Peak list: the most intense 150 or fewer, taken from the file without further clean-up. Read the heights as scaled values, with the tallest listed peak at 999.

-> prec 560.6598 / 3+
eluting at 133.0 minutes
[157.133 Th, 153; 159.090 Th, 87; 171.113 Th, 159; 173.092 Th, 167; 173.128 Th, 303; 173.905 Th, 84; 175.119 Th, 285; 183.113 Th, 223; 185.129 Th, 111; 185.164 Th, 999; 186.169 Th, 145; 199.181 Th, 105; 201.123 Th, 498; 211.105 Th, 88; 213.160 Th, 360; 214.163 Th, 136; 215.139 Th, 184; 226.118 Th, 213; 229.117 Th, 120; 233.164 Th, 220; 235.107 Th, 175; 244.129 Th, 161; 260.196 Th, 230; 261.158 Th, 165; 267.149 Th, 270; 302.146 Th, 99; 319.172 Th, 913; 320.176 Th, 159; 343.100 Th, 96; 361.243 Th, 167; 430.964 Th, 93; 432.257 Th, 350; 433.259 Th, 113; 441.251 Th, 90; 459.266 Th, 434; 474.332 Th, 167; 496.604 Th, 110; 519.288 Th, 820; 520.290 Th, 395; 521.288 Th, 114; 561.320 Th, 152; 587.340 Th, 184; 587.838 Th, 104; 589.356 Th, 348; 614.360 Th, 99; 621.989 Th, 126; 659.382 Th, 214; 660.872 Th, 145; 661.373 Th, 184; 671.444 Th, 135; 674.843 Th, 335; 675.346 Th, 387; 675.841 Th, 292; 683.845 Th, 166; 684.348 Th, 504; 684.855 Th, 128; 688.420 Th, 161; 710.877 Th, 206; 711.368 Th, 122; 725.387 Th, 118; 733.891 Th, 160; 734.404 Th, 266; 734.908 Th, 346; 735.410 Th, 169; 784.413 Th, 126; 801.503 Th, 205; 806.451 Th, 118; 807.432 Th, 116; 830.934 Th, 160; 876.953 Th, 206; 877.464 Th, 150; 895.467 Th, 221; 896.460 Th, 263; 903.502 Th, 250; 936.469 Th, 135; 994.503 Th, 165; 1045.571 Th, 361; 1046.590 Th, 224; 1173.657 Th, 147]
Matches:
  VLFFKDELVDITLK - high, 99%
Modified residues: none
Monoisotopic mass: 1678.9546 Da
Share of listed intensity explained: 28%
Bond coverage: 10 of 13
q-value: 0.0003
Protein's organism: Aquifex aeolicus
Precursor neutral mass: 1678.958 Da
Residues the ladder does not order: V1-L2, D6-E7, L13-K14
Annotation: 185.16 (a2) | 186.17 (a2 M+1) | 213.16 (b2) | 214.16 (b2 M+1) | 260.20 (y2) | 361.24 (y3) | 474.33 (y4) | 587.34 (y10++) | 587.84 (y10++ M+1) | 589.36 (y5) | 660.87 (y11++) | 661.37 (y11++ M+1) | 688.42 (y6) | 710.88 (b12++) | 734.40 (y12++) | 734.91 (y12++ M+1) | 735.41 (y12++ M+2) | 801.50 (y7) | 1045.57 (y9) | 1173.66 (y10)

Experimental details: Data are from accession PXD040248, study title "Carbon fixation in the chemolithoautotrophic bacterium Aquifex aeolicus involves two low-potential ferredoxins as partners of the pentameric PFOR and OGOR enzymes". Taxonomy: Aquifex aeolicus. Sample conditions: strain: VF5; material: cells; medium: SME mineral medium with H2/CO2 and thiosulfate; time: late exponential phase; extract: soluble fraction. Proteins were cut into peptides with trypsin. Acquisition: HCD on Q Exactive.